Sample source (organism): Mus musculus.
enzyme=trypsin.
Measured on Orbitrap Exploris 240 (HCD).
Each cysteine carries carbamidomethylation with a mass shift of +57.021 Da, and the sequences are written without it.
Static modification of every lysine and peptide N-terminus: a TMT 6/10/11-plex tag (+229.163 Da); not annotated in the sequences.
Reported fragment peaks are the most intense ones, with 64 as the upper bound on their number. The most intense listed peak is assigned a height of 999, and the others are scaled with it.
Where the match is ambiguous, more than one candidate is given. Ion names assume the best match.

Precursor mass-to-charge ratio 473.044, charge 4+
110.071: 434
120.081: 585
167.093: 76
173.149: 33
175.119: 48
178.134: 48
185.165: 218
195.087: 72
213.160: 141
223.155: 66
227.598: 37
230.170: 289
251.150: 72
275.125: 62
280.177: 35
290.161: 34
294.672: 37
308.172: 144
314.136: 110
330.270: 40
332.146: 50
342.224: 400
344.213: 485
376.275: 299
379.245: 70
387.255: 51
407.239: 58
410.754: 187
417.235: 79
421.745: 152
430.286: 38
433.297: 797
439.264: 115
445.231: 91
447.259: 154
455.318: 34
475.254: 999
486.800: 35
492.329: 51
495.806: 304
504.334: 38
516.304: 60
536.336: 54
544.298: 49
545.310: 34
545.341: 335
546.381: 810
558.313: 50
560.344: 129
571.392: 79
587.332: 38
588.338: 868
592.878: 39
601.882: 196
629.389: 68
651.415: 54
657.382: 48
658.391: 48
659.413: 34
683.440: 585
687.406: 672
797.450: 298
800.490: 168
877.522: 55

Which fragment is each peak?
b2 (475.254), b3 (588.338), y3 (546.381), y2 (433.297), b4 (687.406), y4 (683.440), b1 (344.213), imm H (110.071), y4^2 (342.224), y8^2 (545.341), y7^2 (495.806), y1 (376.275), whole tag (230.170), internal-IV-CO (185.165), y9^2 (601.882), y5^2 (410.754), b5 (800.490), a2 (447.259), internal-LGH (308.172), internal-IV (213.160), a3 (560.344), y6^2 (439.264), internal-LGHH (445.231), internal-GH-CO (167.093), internal-HL (251.150), internal-GH (195.087), internal-HL-CO (223.155), internal-HH (275.125), internal-VLGH (407.239), y6 (877.522), y10^2 (651.415), internal-GHH (332.146), a4 (659.413)

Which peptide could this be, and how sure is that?
NMIVIVLGHHLGK (very strong)

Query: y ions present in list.
y1, y2, y3, y4, y5, y6, y7, y8, y9 and y10.

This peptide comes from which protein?
Hemoglobin subunit beta-1 (Hbb-b1, P02088), residues 109 to 121; it is shared, with other genes numbering 3.